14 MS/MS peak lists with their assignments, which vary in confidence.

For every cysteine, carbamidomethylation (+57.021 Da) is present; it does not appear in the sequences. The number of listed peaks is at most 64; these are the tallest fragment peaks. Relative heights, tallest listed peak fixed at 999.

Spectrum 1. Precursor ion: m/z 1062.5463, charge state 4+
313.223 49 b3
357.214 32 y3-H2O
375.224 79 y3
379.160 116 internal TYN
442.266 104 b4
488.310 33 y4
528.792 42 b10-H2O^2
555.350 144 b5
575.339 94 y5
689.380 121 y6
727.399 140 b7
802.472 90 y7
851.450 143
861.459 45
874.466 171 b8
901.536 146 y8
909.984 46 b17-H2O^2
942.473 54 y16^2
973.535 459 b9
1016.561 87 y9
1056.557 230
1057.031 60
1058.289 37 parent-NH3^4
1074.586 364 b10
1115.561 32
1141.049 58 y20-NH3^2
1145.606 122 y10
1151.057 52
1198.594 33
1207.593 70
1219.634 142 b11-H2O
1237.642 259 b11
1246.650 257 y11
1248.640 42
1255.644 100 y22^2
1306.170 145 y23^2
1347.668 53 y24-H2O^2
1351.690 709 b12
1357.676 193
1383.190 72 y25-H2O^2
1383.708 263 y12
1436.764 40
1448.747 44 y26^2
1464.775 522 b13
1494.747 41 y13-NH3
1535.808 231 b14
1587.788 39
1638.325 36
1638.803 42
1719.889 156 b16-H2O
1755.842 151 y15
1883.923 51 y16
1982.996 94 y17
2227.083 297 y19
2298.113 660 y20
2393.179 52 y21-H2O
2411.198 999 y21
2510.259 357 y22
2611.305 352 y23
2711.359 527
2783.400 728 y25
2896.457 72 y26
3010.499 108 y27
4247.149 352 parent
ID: KALELGDFVTYNLATTVLADEVKDEQHTEDVLNSLEVK - 0.99
Formula: C187H300N46O66
Calculated monoisotopic mass: 4246.1533 Da
Cleavages seen: 29 of 37
Protein: Putative ferritin, Dps family protein (dps2, A0A060HLA0)
Stretches of unproven order: K1-L3, G6-D7, D20-E21, D24-Q26, E36-K38

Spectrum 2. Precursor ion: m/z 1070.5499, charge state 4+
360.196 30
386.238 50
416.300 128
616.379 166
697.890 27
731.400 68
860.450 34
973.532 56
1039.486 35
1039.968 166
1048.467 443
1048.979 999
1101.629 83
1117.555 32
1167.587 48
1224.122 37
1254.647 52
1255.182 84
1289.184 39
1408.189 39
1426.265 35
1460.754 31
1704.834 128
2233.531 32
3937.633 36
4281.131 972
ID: none found

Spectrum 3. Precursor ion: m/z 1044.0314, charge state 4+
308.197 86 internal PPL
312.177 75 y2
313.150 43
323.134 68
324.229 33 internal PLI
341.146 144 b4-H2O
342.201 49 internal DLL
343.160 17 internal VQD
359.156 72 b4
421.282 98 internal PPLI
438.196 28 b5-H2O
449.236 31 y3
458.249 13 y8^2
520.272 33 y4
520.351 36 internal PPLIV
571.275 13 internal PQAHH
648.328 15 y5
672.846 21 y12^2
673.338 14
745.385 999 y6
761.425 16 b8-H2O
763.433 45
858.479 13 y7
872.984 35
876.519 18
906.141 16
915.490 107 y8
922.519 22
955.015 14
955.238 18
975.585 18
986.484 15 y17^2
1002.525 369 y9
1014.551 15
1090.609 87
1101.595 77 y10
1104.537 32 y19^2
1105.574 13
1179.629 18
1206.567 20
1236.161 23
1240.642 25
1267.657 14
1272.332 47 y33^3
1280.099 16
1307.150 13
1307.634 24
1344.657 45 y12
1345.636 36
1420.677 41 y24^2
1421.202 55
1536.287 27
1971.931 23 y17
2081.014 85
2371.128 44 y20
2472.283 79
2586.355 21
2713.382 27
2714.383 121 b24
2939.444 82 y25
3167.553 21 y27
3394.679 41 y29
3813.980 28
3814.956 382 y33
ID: EAGTPPLIVQDLVDLLQYHVTTYFDNEVSGIPQAHHR - 0.99
Formula: C188H286N50O58
Calculated monoisotopic mass: 4172.0967 Da
Cleavages seen: 19 of 36
Protein: Multifunctional fusion protein (rpoA, A0A060HJ87)
Stretches of unproven order: E1-T4, P5-I8, V9-Q10, D11-L12, D14-Q17, H19-V20, T21-F24, N26-E27, H36-R37

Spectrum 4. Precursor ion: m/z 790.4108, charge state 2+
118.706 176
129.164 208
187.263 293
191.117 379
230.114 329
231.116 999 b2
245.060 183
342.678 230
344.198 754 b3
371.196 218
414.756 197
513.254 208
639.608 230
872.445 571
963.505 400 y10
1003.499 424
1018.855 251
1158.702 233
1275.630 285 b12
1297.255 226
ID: VMLLCSGDTGKISAK - 0.70

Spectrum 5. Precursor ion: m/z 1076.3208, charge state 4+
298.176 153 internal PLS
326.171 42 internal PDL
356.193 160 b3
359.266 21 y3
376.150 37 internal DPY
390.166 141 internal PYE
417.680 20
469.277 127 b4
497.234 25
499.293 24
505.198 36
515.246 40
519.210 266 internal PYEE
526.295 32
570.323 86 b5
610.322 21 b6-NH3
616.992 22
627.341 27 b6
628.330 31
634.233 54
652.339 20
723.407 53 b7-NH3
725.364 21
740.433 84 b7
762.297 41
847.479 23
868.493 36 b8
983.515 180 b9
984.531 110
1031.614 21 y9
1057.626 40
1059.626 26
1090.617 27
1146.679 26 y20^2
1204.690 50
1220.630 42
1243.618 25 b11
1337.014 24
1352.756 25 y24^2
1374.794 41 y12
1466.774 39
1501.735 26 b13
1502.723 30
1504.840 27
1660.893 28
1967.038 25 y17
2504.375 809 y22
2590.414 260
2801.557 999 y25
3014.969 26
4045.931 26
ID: IQNLTGLQDPYEEPLSPDLIVYTAKETIEESTNKILVK - 0.90
Formula: C193H313N45O65
Calculated monoisotopic mass: 4301.2570 Da
Cleavages seen: 16 of 37
Protein: Adenylyl-sulfate kinase (cysC, A0A060HMS6)
Stretches of unproven order: I1-N3, P10-Y11, L15-S16, P17-D18, L19-V21, Y22-E26, T27-E29, E30-I35, L36-K38

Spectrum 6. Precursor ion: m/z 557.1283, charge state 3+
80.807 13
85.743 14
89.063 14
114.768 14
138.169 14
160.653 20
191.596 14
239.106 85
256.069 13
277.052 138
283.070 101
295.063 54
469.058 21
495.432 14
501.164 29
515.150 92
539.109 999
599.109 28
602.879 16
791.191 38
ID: no peptide assigned

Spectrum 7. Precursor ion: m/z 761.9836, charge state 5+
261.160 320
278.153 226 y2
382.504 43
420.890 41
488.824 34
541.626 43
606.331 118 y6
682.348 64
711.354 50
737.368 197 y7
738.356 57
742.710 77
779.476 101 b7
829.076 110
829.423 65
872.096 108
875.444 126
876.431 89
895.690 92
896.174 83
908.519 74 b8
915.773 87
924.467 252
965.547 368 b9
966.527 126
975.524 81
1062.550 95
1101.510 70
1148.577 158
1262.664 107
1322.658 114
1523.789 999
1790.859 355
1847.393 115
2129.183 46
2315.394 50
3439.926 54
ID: ILGRPLEEGPMEYWIFRTGKEGSGEHVMSGAIMK - 0.60

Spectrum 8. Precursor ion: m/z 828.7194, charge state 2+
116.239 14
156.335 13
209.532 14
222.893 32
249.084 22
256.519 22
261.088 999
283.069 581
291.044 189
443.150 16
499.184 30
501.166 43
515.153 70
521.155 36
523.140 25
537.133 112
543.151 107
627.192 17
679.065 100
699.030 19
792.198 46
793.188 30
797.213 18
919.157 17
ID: no confident match

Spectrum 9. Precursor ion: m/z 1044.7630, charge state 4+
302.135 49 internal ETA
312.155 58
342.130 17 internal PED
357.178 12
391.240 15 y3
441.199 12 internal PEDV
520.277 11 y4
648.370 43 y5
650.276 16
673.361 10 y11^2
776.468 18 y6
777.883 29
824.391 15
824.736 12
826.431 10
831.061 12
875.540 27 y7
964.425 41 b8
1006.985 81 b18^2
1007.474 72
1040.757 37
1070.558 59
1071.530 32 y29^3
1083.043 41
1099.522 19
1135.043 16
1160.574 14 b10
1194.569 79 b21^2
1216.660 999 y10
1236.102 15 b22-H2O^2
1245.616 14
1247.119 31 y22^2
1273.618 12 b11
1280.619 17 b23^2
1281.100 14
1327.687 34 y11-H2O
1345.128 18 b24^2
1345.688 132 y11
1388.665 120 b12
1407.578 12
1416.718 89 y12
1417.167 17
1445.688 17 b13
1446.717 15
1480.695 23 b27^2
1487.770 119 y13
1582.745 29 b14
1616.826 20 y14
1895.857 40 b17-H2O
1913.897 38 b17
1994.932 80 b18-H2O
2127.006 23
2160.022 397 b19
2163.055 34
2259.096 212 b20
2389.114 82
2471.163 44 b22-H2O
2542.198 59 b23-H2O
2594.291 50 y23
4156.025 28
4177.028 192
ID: VSCTCTRVPVLDGHTETVFVETAEAAEPEDVKKEMLK - 0.99
Formula: C178H291N47O62S3
Calculated monoisotopic mass: 4175.0225 Da
Cleavages seen: 22 of 36
Protein: aspartate-semialdehyde dehydrogenase (asd, A0A060HJF8)
Stretches of unproven order: V1-V8, P9-V10, E16-T17, T22-A23, P28-D30, M35-K37

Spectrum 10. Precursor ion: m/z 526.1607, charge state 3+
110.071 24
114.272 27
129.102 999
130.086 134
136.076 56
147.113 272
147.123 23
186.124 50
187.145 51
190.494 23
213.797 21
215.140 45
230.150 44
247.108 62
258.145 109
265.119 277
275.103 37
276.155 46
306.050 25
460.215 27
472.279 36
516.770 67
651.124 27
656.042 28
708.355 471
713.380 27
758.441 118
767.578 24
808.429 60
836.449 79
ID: not identified

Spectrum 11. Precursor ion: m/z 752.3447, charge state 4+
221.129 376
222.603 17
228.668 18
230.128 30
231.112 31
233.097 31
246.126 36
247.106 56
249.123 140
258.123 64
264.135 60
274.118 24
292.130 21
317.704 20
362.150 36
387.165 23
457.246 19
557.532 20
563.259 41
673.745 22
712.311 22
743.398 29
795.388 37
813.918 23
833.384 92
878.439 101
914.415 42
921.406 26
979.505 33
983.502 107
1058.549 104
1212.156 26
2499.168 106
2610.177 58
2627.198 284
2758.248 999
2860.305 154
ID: no confident match

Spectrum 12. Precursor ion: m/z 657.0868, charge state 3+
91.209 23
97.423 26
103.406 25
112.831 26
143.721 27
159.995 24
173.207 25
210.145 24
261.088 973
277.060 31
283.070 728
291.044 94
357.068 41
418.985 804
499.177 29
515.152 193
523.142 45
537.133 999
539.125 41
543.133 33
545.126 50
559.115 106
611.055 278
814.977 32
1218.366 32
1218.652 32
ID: no confident match

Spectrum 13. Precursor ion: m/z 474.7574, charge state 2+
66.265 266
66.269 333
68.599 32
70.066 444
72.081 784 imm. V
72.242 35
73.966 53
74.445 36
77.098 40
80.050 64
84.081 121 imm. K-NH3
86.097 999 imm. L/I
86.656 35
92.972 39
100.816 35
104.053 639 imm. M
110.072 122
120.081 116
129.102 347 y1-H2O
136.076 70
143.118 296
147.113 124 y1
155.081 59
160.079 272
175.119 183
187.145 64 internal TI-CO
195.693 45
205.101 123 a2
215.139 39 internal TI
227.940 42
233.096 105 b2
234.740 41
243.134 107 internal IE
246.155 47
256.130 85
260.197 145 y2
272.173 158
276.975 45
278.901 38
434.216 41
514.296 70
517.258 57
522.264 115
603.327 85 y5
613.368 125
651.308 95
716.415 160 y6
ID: MTIEVDIK - 0.50

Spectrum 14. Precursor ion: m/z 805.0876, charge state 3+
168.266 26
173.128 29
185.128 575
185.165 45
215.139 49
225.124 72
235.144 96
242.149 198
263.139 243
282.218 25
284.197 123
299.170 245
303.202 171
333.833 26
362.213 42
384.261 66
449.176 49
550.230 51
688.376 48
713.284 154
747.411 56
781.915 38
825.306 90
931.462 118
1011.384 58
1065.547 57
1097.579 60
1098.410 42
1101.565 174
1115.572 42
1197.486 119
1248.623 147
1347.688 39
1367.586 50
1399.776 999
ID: not identified

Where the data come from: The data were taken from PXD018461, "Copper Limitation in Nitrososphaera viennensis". Derived from Nitrososphaera viennensis EN76. The protein sample was treated with trypsin for digestion. The data come from Q Exactive Plus. These are deconvoluted peaks, so an ion of higher charge, the precursor included, can appear at its 1+ m/z.